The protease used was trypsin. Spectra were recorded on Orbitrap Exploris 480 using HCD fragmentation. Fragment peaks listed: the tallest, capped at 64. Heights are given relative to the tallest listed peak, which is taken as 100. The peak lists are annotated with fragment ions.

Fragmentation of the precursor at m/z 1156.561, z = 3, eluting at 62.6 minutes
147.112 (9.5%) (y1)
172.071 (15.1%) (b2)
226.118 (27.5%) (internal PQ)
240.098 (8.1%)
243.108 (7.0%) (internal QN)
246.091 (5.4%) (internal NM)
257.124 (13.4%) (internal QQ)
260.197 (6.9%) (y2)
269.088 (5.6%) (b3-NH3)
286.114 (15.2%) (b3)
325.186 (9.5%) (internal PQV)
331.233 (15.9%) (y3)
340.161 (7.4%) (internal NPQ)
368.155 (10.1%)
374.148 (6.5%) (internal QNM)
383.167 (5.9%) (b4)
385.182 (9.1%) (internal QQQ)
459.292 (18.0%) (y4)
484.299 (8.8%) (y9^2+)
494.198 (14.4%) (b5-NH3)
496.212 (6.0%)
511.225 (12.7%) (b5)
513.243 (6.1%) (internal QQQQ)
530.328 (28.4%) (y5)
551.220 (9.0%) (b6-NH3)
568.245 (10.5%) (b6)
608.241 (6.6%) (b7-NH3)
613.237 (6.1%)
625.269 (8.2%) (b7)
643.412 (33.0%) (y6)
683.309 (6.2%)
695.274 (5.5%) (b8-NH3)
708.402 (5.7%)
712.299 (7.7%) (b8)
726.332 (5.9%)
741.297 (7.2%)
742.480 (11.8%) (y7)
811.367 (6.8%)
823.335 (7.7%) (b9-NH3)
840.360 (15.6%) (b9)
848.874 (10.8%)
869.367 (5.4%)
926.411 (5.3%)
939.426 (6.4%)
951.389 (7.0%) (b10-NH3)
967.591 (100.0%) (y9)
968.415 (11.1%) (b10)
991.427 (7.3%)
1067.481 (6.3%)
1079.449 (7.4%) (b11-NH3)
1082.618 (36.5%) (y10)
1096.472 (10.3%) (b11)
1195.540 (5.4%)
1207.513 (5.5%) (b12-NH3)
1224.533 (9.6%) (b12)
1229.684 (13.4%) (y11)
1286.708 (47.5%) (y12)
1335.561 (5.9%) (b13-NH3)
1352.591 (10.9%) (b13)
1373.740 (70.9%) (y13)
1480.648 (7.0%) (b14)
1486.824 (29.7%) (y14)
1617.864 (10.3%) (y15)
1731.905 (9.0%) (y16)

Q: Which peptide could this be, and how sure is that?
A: GNNPQGGSQQQQQQQQNMLSGFDPQVLAQALK [confident]